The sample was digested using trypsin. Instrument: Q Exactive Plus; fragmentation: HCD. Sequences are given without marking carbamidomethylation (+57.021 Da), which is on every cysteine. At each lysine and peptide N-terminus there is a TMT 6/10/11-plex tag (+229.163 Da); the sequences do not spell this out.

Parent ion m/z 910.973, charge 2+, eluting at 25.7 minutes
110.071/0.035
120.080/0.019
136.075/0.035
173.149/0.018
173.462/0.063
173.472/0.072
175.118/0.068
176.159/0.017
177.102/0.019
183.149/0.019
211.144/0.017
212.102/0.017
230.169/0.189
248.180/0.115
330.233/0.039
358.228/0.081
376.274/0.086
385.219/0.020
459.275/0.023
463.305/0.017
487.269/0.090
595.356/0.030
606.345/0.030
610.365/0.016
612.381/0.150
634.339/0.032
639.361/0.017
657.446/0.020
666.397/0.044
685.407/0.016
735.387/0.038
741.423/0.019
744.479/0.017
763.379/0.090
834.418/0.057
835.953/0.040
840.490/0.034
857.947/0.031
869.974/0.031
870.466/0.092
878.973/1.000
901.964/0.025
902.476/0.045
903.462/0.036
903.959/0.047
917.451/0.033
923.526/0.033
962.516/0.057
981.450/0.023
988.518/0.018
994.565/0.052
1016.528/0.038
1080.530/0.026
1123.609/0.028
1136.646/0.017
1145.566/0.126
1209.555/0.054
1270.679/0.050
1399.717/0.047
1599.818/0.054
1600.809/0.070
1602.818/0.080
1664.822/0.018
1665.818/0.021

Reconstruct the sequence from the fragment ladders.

The precursor sits at m/z 910.973 with charge 2+, so the neutral mass is 1819.931 Da.

The y series goes from the C-terminus, and its starting value is water plus a proton (19.018):
y1 175.118: +156.100 = R
y? 612.381: +437.263 = residues left unassigned
y? 741.423: +129.042 = E
y? 840.490: +99.067 = V
Step from the final y ion to the whole peptide (MH+): 980.45 = residues left unassigned

Start at 1.007 (a proton) and follow the b series from the N-terminus:
b1 358.228: +357.221 = Q with the terminal +229.16
b2 487.269: +129.041 = E
b3 634.339: +147.070 = F
b4 763.379: +129.040 = E
b5 834.418: +71.039 = A
b6 981.450: +147.032 = M(+15.99)
b8 1209.555: +228.105 = a gap that fits D + L/I, or E + V, or M + P, or N + N (order open)

That gives QEFEAM(+15.99)VE[437.263 Da]R; these steps do not settle the rest.

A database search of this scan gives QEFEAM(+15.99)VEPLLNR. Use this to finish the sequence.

Gap 437.263 -> PLLN (437.264)
Whole peptide: calculated 1819.934 Da, measured 1819.931.

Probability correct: 99%
Ions assigned: y1 = 175.118; y5 = 612.381; y6 = 741.423; y7 = 840.490; b1 = 358.228; b2 = 487.269; b3 = 634.339; b4 = 763.379; b5 = 834.418; b6 = 981.450; b8 = 1209.555; y3-17 = 385.219; y5-17 = 595.356; y8-64 = 923.526; y9-64 = 994.565; y10-64 = 1123.609; y11-64 = 1270.679; y12-64 = 1399.717; b6-64 = 917.451; b7-64 = 1016.528; b8-64 = 1145.566; a1 = 330.233; a2 = 459.275; a3 = 606.345; a4 = 735.387; precursor-64^2 = 878.973; precursor-18^2 = 901.964; F immonium = 120.080; cleaved tag = 230.169